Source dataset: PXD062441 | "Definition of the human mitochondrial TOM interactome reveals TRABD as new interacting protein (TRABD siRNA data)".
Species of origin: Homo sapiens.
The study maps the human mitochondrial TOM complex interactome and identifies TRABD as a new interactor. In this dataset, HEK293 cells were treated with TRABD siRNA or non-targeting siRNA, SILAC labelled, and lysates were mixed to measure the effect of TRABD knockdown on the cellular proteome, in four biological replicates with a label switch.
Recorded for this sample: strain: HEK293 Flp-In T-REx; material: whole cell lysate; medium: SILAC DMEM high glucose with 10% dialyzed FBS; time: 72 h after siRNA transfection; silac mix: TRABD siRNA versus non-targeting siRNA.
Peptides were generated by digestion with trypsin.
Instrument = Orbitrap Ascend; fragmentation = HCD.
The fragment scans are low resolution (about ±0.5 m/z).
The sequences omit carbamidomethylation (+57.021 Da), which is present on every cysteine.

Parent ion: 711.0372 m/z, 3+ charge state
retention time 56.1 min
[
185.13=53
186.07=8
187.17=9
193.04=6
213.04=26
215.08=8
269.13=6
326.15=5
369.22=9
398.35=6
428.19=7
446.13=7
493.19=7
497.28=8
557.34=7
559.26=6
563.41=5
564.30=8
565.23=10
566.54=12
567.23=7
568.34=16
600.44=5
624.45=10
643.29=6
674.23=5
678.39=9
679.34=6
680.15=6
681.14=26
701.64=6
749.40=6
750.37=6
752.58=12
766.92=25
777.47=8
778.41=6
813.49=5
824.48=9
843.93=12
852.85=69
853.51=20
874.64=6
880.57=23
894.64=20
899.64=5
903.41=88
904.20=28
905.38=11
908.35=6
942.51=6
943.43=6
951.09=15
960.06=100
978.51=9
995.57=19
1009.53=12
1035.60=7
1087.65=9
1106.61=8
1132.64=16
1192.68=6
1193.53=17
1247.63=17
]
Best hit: IVITGDGDIDHDQALAQAIR[+10.0083] (99%)
PTMs: a heavy SILAC label on R20 | Molecular formula: C84[13C]6H149N23[15N]4O32 | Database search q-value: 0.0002 | Taxon: Homo sapiens | Precursor neutral mass: 2130.090 Da
Assigned peaks: 960.06 is y18^2, 903.41 is y17^2, 852.85 is y16^2, 185.13 is y1, 213.04 is b2, 681.14 is y12^2, 766.92 is y14^2, 880.57 is y8, 894.64 is y17-H2O^2, 995.57 is y9, 1247.63 is y11, 1132.64 is y10, 568.34 is y5, 951.09 is y18-H2O^2, 752.58 is y7, 1009.53 is y19^2, 843.93 is y16-H2O^2, 624.45 is y11^2, 824.48 is y15^2, 369.22 is y3, 978.51 is y9-NH3, 497.28 is y4, 326.15 is b3